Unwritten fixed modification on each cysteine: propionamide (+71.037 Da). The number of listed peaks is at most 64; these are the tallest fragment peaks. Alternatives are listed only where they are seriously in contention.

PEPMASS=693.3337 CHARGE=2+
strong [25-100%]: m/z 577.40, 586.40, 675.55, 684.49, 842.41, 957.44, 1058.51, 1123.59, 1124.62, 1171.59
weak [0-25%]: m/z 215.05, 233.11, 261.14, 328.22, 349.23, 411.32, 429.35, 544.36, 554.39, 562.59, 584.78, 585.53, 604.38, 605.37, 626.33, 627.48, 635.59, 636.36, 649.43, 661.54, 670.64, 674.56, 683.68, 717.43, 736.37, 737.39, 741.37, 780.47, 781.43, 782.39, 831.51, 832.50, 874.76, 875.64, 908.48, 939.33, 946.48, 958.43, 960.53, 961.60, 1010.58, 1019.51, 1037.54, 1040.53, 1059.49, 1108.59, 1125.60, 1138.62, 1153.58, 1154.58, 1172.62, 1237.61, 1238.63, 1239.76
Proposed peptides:
  TLLTDTDNYAMK (0.99)
Formula: C59H96N14O22S
Calculated monoisotopic mass: 1384.6544 Da
Error: -1.1 ppm
Bonds covered: 8 of 11
Protein match: Cell surface protein cwp84 (cwp84, Q183M1)
Protein positions: 314-325
Protein's organism: Clostridioides difficile
Precursor neutral mass: 1384.653 Da
Fragment annotation: 349.23 [y3]; 626.33 [y5]; 741.37 [y6]; 842.41 [y7]; 957.44 [y8]; 1058.51 [y9]; 1171.59 [y10]; 586.40 [y10 2+]; 215.05 [b2]; 328.22 [b3]; 429.35 [b4]; 544.36 [b5]; 1037.54 [b9]; 1108.59 [b10]; 261.14 [y2-NH3]; 939.33 [y8-H2O]; 1040.53 [y9-H2O]; 1153.58 [y10-H2O]; 577.40 [y10-H2O 2+]; 411.32 [b4-H2O]; 1019.51 [b9-H2O]; 684.49 [precursor-H2O 2+]; 958.43 [y8 13C]; 1059.49 [y9 13C]; 1172.62 [y10 13C]

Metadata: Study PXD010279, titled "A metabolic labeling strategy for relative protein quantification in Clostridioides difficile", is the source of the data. Origin (species): Clostridioides difficile 630. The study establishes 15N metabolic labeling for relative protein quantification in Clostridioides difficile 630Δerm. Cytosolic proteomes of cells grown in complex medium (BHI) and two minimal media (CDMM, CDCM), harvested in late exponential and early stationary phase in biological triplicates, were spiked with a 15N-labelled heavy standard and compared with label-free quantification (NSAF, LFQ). The sample: strain: 630Δerm; material: cells; extract: cytosolic protein fraction; medium: brain heart infusion (BHI) complex medium; time: late exponential phase; internal standard: 15N-labelled cells grown on 15N-CDCM. Protein digestion was performed with trypsin. The fragmentation method was CID, and the measurements were made on LTQ Orbitrap Velos. Low-resolution MS/MS; allow 0.5 m/z on fragment masses.